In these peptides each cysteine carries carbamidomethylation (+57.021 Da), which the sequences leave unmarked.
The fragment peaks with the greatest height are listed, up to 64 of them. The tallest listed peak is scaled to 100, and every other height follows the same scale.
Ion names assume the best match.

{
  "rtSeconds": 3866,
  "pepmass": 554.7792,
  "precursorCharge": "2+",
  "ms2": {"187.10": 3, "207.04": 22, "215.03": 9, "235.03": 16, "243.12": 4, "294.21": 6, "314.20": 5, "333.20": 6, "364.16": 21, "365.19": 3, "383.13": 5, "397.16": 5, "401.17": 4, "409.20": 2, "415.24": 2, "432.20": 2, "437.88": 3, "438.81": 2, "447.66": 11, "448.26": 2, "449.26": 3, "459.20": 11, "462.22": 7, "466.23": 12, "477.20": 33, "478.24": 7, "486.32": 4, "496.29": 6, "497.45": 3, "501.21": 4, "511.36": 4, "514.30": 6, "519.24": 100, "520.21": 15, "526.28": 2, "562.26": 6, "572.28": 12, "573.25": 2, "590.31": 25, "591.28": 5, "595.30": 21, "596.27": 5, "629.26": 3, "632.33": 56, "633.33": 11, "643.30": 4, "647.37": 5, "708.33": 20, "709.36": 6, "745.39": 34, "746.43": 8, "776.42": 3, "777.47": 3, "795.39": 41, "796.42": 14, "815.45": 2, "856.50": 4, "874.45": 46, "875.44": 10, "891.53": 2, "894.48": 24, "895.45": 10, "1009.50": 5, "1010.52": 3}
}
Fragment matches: y5 at 519.24, y6 at 632.33, y8 at 874.45, y7 at 745.39, b4 at 477.20, b5 at 590.31, a2 at 207.04, b3 at 364.16, b2 at 235.03, y5 M+1 at 520.21, b5-H2O at 572.28, y6 M+1 at 633.33, b4-H2O at 459.20, y8 M+1 at 875.44, y7 M+1 at 746.43, y4 at 462.22, b4 M+1 at 478.24, y3 at 333.20, b5 M+1 at 591.28, b6 at 647.37, y8-H2O at 856.50, y5-H2O at 501.21, y9++ at 511.36, a4 at 449.26, b6-H2O at 629.26, b7 at 776.42, b3 M+1 at 365.19, b8 at 891.53, b5-H2O M+1 at 573.25
First choice: SFELIGEDAK, 99%
Molecular formula: C49H77N11O18
Mass error: -0.9 ppm
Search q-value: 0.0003
Species: Mesomycoplasma hyopneumoniae
Order not shown by the fragments: A9-K10

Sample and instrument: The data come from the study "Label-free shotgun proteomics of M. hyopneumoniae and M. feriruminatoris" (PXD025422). Species listed for the study: Mesomycoplasma hyopneumoniae 232 and Mycoplasma feriruminatoris. Conditions of this sample: strain: 232; material: cells; medium: Hayflick medium without glucose with 0.5% sodium pyruvate; time: 48 h growth. Cleaved with trypsin. Spectra were recorded on LTQ Orbitrap Velos using CID fragmentation. Low-resolution MS/MS; allow 0.5 m/z on fragment masses.